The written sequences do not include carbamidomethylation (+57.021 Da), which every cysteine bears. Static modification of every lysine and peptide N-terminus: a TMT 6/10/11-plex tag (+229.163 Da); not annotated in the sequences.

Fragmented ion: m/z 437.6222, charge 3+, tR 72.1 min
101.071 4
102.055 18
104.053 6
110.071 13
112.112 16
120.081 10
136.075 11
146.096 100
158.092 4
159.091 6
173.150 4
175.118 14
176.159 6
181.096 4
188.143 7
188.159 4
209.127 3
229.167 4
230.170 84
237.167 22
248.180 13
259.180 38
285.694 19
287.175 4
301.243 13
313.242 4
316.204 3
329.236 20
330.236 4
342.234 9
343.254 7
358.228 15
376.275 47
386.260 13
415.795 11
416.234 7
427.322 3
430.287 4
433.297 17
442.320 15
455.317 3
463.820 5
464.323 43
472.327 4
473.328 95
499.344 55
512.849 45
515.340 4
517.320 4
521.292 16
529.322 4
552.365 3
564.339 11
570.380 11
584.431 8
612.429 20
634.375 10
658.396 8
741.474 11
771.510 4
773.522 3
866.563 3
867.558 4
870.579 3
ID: VLGIEPPK [0.90]
Elemental formula: C56[13C]8H109N11[15N]2O15
Theoretical neutral mass: 1309.8375 Da
Explained intensity: 45%
Bond coverage: 7 of 7
Source protein: Complement C1s subcomponent (C1S, Q0VCX1)
Position in protein: 413-420
Neutral mass: 1309.845 Da
Residues the ladder does not order: none
Explained peaks:
102.055,Imm-E
230.170,whole tag
237.167,y2 2+
285.694,y3 2+
301.243,a1
329.236,b1
376.275,y1
442.320,b2
455.317,y2-H2O
473.328,y2
499.344,b3
570.380,y3
584.431,a4
612.429,b4
741.474,b5

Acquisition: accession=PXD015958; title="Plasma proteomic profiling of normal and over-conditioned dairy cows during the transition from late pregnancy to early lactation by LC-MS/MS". The sample material stems from Bos taurus. The digesting enzyme was trypsin. Acquisition instrument: Q Exactive Plus.